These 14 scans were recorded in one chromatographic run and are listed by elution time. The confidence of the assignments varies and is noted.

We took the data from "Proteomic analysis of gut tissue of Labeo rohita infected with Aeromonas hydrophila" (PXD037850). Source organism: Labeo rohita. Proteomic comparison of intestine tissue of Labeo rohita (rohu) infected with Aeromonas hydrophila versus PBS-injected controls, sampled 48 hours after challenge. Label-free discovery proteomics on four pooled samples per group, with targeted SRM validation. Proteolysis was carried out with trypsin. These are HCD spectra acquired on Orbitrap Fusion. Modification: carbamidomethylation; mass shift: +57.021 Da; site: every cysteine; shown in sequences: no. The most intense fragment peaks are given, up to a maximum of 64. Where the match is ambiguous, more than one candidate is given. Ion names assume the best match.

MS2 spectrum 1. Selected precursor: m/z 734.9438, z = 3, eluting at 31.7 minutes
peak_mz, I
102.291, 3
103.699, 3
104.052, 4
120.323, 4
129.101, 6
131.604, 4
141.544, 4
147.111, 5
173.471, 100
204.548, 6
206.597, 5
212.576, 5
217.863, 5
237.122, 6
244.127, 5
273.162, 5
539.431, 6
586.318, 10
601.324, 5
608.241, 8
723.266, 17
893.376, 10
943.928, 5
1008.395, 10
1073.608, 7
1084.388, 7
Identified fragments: 608.241 -> y5 | 723.266 -> y6 | 893.376 -> y8 | 1008.395 -> y9 | 104.052 -> immonium M
Possible peptides: {"MCKDQNECEDGLDDCASR": "60%"}

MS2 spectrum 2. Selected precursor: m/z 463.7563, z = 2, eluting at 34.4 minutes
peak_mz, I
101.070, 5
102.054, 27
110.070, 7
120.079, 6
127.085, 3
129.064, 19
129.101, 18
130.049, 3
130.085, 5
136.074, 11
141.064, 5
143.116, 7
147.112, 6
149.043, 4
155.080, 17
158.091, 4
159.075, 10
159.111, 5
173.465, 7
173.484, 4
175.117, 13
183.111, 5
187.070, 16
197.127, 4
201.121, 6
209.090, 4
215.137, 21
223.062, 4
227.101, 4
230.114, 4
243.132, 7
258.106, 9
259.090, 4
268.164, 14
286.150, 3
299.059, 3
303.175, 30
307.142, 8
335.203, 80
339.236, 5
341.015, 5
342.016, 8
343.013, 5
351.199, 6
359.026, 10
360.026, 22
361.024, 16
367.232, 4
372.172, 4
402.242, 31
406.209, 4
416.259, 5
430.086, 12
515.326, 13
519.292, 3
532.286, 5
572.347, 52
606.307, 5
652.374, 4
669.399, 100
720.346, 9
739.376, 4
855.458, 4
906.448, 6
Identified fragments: 175.117 -> y1 | 303.175 -> y3 | 402.242 -> y4 | 515.326 -> y5 | 572.347 -> y6 | 669.399 -> y7 | 335.203 -> y7²⁺ | 855.458 -> y9 | 129.064 -> b2 | 258.106 -> b3 | 158.091 -> y1-NH3 | 286.150 -> y3-NH3 | 652.374 -> y7-NH3 | 101.070 -> a2 | 230.114 -> a3 | 127.085 -> internal PG-CO | 155.080 -> internal PG | 159.075 -> internal GE-CO | 187.070 -> internal GE | 209.090 -> internal EP-H2O | 227.101 -> internal EP | 268.164 -> internal PGL | 367.232 -> internal PGLV | 102.054 -> immonium E
Possible peptides: {"AGEPGLVGAR": "99%"}
Looks chimeric with: LEELSVNDDKTK, 3+, precursor 464.24. Ions: 147.112 -> y1 | 243.132 -> b2 | 372.172 -> b3 | 606.307 -> y5 | 720.346 -> y6 | 906.448 -> y8

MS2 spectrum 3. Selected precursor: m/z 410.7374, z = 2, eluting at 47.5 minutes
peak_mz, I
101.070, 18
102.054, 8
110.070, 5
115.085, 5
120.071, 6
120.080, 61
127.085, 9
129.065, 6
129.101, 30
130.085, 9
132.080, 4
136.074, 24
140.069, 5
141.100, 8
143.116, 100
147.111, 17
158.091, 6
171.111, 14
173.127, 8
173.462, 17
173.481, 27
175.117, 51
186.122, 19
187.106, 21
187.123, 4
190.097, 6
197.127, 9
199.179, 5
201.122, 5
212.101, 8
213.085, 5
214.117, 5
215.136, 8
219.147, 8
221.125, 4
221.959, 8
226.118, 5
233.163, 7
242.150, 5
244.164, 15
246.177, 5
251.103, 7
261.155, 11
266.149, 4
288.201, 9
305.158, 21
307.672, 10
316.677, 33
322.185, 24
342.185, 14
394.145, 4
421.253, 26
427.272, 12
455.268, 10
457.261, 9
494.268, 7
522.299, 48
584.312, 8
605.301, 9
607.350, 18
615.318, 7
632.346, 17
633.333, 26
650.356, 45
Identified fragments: 175.117 -> y1 | 322.185 -> y2 | 421.253 -> y3 | 522.299 -> y4 | 650.356 -> y5 | 171.111 -> b2 | 158.091 -> y1-NH3 | 305.158 -> y2-NH3 | 632.346 -> y5-H2O | 633.333 -> y5-NH3 | 316.677 -> y5-H2O²⁺ | 143.116 -> a2 | 173.127 -> internal TV-CO | 201.122 -> internal TV | 242.150 -> internal LQ | 101.070 -> immonium Q | 120.080 -> immonium F
Possible peptides: {"GLQTVFR": "95%"}

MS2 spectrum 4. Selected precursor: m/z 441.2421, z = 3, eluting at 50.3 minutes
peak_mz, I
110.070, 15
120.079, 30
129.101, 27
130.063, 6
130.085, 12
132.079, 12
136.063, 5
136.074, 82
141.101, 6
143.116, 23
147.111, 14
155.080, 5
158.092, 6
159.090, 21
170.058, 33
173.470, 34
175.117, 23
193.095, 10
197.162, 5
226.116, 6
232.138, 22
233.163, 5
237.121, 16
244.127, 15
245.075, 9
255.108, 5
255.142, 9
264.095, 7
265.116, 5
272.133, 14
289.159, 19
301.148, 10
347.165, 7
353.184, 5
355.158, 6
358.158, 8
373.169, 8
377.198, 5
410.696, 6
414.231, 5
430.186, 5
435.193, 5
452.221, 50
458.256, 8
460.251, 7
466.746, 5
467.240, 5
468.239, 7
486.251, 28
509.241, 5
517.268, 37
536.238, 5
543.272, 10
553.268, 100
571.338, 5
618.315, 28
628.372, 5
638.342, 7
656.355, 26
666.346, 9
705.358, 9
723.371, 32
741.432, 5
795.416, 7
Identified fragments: 175.117 -> y1 | 289.159 -> y2 | 452.221 -> y3 | 553.268 -> y4 | 666.346 -> y5 | 723.371 -> y6 | 244.127 -> b2 | 373.169 -> b3 | 486.251 -> b4 | 656.355 -> b6 | 158.092 -> y1-NH3 | 272.133 -> y2-NH3 | 435.193 -> y3-NH3 | 536.238 -> y4-NH3 | 705.358 -> y6-H2O | 353.184 -> y6-H2O²⁺ | 226.116 -> b2-H2O | 355.158 -> b3-H2O | 468.239 -> b4-H2O | 638.342 -> b6-H2O | 458.256 -> a4 | 237.121 -> internal TY-CO | 245.075 -> internal DE | 265.116 -> internal TY | 358.158 -> internal DEL | 136.074 -> immonium Y
Possible peptides: {"KDELIGITYNR": "99%"}

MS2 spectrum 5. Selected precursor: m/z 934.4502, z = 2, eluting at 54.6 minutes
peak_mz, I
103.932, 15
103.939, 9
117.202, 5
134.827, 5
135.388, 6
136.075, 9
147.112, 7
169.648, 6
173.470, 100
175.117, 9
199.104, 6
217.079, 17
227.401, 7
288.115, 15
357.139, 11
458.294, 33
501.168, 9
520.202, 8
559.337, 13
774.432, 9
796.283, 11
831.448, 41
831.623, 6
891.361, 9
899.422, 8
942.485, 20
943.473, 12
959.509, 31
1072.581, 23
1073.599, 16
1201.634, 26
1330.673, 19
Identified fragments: 147.112 -> y1 | 458.294 -> y4 | 559.337 -> y5 | 774.432 -> y7 | 831.448 -> y8 | 959.509 -> y9 | 1072.581 -> y10 | 1201.634 -> y11 | 1330.673 -> y12 | 217.079 -> b2 | 288.115 -> b3 | 796.283 -> b7 | 942.485 -> y9-NH3 | 357.139 -> b4-H2O | 520.202 -> b5-H2O | 891.361 -> b8-H2O | 199.104 -> internal TP | 136.075 -> immonium Y
Possible peptides: {"TDASYEEIQGSQTPTLK": "99%"}

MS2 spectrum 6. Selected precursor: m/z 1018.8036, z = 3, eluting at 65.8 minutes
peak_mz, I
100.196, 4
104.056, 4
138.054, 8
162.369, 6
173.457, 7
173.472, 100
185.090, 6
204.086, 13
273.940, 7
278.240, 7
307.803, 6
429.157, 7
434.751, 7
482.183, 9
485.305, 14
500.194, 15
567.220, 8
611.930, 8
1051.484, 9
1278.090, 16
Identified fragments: 485.305 -> y4 | 1278.090 -> y24²⁺ | 185.090 -> b2 | 429.157 -> b4 | 500.194 -> b5 | 482.183 -> b5-H2O
Possible peptides: {"SPEDAPEDIGAELSDTQDGENVDGKPLQK": "60%"}

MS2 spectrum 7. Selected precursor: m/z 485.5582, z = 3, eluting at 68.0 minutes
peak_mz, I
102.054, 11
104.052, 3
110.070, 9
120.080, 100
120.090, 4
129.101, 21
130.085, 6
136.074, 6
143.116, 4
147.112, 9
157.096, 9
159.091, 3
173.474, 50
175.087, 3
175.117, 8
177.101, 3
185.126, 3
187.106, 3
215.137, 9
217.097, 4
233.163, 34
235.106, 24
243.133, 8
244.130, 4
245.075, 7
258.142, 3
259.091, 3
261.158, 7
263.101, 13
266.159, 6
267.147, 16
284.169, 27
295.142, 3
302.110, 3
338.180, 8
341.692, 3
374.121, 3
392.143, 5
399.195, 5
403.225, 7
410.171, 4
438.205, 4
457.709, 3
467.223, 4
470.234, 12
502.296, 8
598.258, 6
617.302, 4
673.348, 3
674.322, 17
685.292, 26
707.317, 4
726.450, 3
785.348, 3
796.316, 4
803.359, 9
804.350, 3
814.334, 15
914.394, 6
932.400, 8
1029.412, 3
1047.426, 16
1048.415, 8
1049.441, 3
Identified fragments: 147.112 -> y1 | 284.169 -> y2 | 399.195 -> y3 | 470.234 -> y4 | 617.302 -> y5 | 674.322 -> y6 | 803.359 -> y7 | 932.400 -> y8 | 1047.426 -> y9 | 261.158 -> b2 | 129.101 -> y1-H2O | 130.085 -> y1-NH3 | 266.159 -> y2-H2O | 267.147 -> y2-NH3 | 785.348 -> y7-H2O | 914.394 -> y8-H2O | 1029.412 -> y9-H2O | 233.163 -> a2 | 235.106 -> internal FD-CO | 245.075 -> internal DE | 259.091 -> internal EE | 263.101 -> internal FD | 295.142 -> internal FF | 392.143 -> internal FDE | 410.171 -> internal FFD | 102.054 -> immonium E | 110.070 -> immonium H | 120.080 -> immonium F
Possible peptides: {"LFFDEEGFADHK": "99%"}

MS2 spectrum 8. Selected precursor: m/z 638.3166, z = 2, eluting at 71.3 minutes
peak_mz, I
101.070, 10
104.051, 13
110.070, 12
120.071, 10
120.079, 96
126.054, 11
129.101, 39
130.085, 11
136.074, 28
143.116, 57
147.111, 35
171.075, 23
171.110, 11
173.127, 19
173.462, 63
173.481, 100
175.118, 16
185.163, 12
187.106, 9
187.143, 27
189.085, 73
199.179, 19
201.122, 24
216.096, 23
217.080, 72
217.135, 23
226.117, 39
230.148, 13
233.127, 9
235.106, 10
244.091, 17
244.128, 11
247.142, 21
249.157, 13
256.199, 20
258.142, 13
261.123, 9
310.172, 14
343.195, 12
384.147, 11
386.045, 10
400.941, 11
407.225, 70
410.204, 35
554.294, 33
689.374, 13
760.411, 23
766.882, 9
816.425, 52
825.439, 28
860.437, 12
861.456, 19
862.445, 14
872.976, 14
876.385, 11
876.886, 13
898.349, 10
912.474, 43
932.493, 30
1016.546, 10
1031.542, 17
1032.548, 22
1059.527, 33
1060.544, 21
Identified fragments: 147.111 -> y1 | 310.172 -> y2 | 407.225 -> y3 | 554.294 -> y4 | 825.439 -> y7 | 912.474 -> y8 | 217.080 -> b2 | 129.101 -> y1-H2O | 130.085 -> y1-NH3 | 189.085 -> a2 | 120.079 -> immonium F | 136.074 -> immonium Y
Possible peptides: {"SEFSGTLFPYK": "99%"}

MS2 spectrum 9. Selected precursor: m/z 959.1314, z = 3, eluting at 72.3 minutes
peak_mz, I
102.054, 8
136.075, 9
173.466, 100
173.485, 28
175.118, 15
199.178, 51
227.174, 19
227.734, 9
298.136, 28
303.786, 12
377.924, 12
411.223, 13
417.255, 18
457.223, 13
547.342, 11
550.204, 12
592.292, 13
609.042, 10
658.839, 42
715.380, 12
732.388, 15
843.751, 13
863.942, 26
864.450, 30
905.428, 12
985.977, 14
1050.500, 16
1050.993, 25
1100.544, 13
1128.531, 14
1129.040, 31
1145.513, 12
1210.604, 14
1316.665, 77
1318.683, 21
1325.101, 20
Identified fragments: 175.118 -> y1 | 417.255 -> y3 | 732.388 -> y6 | 1316.665 -> y12 | 658.839 -> y12²⁺ | 715.380 -> y13²⁺ | 863.942 -> y16²⁺ | 985.977 -> y18²⁺ | 1050.500 -> y19²⁺ | 1128.531 -> y21²⁺ | 1325.101 -> y24²⁺ | 227.174 -> b2 | 457.223 -> b4 | 905.428 -> b8 | 199.178 -> a2 | 298.136 -> internal EPA | 411.223 -> internal PAEL | 102.054 -> immonium E | 136.075 -> immonium Y | 864.450 -> y16²⁺+i | 1050.993 -> y19²⁺+i | 1129.040 -> y21²⁺+i
Possible peptides: {"LIDDYGVEDEPAELPEGTSLTVDNKR": "90%"}

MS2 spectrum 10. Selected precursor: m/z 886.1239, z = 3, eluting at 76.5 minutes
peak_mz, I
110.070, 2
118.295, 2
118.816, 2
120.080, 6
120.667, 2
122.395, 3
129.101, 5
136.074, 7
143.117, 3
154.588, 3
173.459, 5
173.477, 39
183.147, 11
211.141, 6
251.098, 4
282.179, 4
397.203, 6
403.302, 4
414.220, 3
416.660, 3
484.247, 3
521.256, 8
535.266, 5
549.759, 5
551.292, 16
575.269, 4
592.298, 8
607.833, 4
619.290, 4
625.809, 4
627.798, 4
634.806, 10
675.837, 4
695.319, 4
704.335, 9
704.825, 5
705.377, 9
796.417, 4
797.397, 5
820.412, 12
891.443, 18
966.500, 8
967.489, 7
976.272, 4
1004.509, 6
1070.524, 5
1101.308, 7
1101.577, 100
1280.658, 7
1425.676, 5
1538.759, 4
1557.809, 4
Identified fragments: 521.256 -> y5 | 592.298 -> y6 | 705.377 -> y7 | 820.412 -> y8 | 891.443 -> y9 | 1101.577 -> y11 | 551.292 -> y11²⁺ | 607.833 -> y12²⁺ | 397.203 -> b4 | 966.500 -> b9 | 634.806 -> b12²⁺ | 575.269 -> y6-NH3 | 625.809 -> b12-H2O²⁺ | 143.117 -> a2 | 183.147 -> internal LP-CO | 211.141 -> internal LP | 282.179 -> internal PIA | 110.070 -> immonium H | 120.080 -> immonium F
Possible peptides: {"VAPEHTIFASNTSSLPIADIASSTAR": "90%"}

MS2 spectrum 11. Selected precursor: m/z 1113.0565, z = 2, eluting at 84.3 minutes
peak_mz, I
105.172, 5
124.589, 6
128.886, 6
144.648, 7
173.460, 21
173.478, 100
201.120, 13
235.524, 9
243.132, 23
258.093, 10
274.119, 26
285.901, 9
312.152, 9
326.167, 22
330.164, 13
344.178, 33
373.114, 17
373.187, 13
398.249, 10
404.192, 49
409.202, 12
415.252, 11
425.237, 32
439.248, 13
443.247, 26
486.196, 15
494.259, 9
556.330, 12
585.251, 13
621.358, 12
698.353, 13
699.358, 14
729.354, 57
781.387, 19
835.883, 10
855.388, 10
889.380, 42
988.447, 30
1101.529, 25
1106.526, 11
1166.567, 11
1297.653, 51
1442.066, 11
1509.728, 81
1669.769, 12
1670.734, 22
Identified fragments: 404.192 -> y3 | 729.354 -> y6 | 889.380 -> y7 | 988.447 -> y8 | 1101.529 -> y9 | 1297.653 -> y11 | 1509.728 -> y13 | 1669.769 -> y14 | 243.132 -> b2 | 344.178 -> b3 | 443.247 -> b4 | 556.330 -> b5 | 326.167 -> b3-H2O | 425.237 -> b4-H2O | 698.353 -> b6-H2O | 415.252 -> a4 | 201.120 -> internal TV | 274.119 -> internal LC | 312.152 -> internal DPV | 330.164 -> internal ETV | 373.114 -> internal CPD | 373.187 -> internal VLC | 409.202 -> internal PDPV | 486.196 -> internal LCPD | 621.358 -> internal PDPVIV
Possible peptides: {"IETVLCPDPVIVCPDLPCK": "99%"}

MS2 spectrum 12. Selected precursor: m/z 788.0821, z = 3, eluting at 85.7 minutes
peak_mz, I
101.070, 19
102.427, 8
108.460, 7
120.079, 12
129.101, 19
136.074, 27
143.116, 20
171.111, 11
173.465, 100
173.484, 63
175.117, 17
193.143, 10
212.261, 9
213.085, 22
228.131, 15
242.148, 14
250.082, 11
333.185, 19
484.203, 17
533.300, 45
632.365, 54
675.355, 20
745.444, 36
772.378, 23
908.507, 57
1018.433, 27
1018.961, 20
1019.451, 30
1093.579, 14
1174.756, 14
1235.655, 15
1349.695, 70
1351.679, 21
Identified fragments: 175.117 -> y1 | 333.185 -> y3 | 533.300 -> y5 | 632.365 -> y6 | 745.444 -> y7 | 908.507 -> y8 | 1349.695 -> y12 | 675.355 -> y12²⁺ | 772.378 -> b8 | 484.203 -> b5-NH3 | 101.070 -> a1 | 143.116 -> internal AV-CO | 171.111 -> internal AV | 213.085 -> internal PD | 242.148 -> internal LQ | 136.074 -> immonium Y
Possible peptides: {"QDSAVLTGLQPDTQYLVTVSAR": "90%"}

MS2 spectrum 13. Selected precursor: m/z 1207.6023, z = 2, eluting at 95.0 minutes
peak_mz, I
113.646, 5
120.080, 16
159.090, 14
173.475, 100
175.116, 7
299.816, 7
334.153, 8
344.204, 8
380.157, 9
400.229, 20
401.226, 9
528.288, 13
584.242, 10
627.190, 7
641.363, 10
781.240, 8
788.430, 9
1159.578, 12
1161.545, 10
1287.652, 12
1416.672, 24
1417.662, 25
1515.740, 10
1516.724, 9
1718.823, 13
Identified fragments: 175.116 -> y1 | 400.229 -> y4 | 528.288 -> y5 | 641.363 -> y6 | 788.430 -> y7 | 1159.578 -> y10 | 1287.652 -> y11 | 1416.672 -> y12 | 1515.740 -> y13 | 584.242 -> b4 | 380.157 -> b3-H2O | 334.153 -> internal FW | 120.080 -> immonium F | 159.090 -> immonium W
Possible peptides: {"YSFWLTTVEQNEQFIQGPAR": "90%"}

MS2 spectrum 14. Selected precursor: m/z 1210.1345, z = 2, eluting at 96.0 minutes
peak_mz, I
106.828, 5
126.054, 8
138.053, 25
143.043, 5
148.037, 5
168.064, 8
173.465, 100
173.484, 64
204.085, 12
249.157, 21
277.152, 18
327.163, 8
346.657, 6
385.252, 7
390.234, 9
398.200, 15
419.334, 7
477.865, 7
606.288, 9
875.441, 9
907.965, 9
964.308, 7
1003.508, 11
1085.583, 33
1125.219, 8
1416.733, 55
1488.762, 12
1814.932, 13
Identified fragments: 875.441 -> y8 | 1085.583 -> y10 | 1416.733 -> y13 | 277.152 -> b2 | 390.234 -> b3 | 1003.508 -> b9 | 249.157 -> a2 | 327.163 -> internal PTQ | 398.200 -> internal PTQA
Possible peptides: {"YILTDPTQAPSFPLGVLTSENR": "90%"}